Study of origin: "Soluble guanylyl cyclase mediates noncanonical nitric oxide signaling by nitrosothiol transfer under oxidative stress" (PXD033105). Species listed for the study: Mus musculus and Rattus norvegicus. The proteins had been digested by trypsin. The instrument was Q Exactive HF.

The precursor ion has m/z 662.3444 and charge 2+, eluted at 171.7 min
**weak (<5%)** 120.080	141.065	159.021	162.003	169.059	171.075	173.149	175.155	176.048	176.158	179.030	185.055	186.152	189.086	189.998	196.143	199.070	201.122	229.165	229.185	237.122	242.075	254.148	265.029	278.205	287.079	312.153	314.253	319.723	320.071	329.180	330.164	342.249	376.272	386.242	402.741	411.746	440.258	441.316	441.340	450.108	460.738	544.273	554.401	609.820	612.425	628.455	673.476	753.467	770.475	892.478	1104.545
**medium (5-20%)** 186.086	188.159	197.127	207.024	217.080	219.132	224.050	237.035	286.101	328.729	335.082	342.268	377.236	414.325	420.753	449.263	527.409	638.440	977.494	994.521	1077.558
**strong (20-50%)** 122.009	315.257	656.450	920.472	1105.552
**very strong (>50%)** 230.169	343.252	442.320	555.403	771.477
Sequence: [+229.1629]-IVITDC[+45.9877]GQLS
Reliability: 99%
PTMs: a TMT 6/10/11-plex tag on the N-terminus and methylthio (MMTS) blocking on C6
Formula: C53[13C]4H99N12[15N]O18S2
Precursor neutral mass: 1322.674 Da
Explained peaks: b5 = 771.477; b2 = 442.320; tag ion = 230.169; b1 = 343.252; b3 = 555.403; b8 = 1105.552; a1 = 315.257; b4 = 656.450; b6 = 920.472; b7 = 977.494; y2 = 219.132; a2 = 414.325; a8 = 1077.558; b4-H2O = 638.440; GQ internal = 186.086; C[+45.9877]G internal = 207.024; C[+45.9877]GQ internal = 335.082; TD internal = 217.080; a3 = 527.409; DC[+45.9877]-CO internal = 237.035; b5-H2O = 753.467; y2-H2O = 201.122; TD-H2O internal = 199.070; DC[+45.9877] internal = 265.029; C[+45.9877]G-CO internal = 179.030; y3-NH3 = 330.164; TD-CO internal = 189.086; a6 = 892.478; y3-H2O = 329.180; DC[+45.9877]GQ internal = 450.108; a4 = 628.455